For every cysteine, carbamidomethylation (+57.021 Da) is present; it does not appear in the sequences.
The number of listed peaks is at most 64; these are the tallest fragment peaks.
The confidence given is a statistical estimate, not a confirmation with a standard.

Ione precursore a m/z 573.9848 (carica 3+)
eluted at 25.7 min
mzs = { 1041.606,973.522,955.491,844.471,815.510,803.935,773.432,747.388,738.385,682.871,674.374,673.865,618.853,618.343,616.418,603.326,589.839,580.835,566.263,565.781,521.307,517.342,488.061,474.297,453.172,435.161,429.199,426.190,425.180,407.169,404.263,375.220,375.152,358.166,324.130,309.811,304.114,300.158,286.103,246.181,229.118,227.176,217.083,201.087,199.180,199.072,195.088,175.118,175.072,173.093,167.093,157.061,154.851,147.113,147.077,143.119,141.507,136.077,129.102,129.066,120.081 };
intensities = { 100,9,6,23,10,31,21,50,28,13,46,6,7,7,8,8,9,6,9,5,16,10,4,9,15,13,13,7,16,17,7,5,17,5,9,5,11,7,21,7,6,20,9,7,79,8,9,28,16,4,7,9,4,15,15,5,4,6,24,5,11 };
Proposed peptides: {"LLEEGHPEAQVITKR": "almost certain, 99%"}
PTMs: none
Molecular formula: C75H126N22O24
Precursor mass error: +0.6 ppm
Intensity explained: 57%
Backbone bonds with an ion: 11 of 14
Precursor neutral mass: 1718.933 Da
Order taken from the database: P7-E8, A9-Q10, T13-K14
Annotated peaks: [(1041.606, "y9+"), (199.180, "a2+"), (747.388, "y13++"), (803.935, "y14++"), (175.118, "y1+"), (738.385, "y13-H2O++"), (773.432, "b14++"), (227.176, "b2+"), (521.307, "y9++"), (453.172, "internal EEGH"), (682.871, "y12++"), (429.199, "internal LEEG"), (517.342, "y4+"), (815.510, "y7+"), (195.088, "internal GH"), (324.130, "internal EGH"), (589.839, "y10++"), (616.418, "y5+"), (404.263, "y3+"), (618.343, "y11++"), (167.093, "internal GH-CO"), (201.087, "internal EA"), (580.835, "y10-H2O++"), (673.865, "y12-H2O++"), (173.093, "internal EA-CO")]

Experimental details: Protease: trypsin. Instrument = Q Exactive HF.